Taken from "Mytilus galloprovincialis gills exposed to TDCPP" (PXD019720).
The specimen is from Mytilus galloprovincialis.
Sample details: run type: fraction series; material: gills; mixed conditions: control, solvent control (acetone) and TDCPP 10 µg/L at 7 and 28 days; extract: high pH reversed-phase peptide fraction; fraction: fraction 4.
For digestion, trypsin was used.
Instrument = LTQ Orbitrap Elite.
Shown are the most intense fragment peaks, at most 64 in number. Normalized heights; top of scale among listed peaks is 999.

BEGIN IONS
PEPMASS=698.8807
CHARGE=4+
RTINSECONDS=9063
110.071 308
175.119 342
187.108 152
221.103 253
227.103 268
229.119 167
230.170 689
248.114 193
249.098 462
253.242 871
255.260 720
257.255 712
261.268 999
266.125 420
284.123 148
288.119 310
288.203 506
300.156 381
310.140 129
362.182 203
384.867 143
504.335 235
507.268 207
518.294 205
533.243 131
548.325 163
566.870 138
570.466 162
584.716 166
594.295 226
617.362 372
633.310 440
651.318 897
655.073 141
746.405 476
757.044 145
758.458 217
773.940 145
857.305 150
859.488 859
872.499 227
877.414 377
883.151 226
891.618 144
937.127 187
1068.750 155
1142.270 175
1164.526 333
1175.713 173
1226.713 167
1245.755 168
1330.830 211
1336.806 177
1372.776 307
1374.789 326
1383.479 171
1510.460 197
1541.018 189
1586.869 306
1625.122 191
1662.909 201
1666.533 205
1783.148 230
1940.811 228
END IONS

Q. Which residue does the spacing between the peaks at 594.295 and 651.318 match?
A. A gap of 57.023 fits glycine (G), residue mass 57.021.

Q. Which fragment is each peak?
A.
b7: 651.318
y7: 859.488
tag ion: 230.170
y2: 288.203
y6: 746.405
b2-NH3: 249.098
b7-H2O: 633.310
b2: 266.125
internal VEA: 300.156
b9: 877.414
y5: 617.362
y1: 175.119
b12: 1164.526
internal TAD: 288.119
imm H: 110.071
y13++: 872.499
b6: 594.295
b5: 507.268
y4: 518.294
b3-NH3: 362.182
b2-H2O: 248.114
internal GPE: 284.123

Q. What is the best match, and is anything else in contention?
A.
  QHLGASGPETADVEALK[TMT6plex]LEVTELR | 99%

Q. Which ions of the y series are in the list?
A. y1, y2, y4, y5, y6, y7 and y13.

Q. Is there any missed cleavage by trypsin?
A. The missed-cleavage count is 1, with no cut after K17.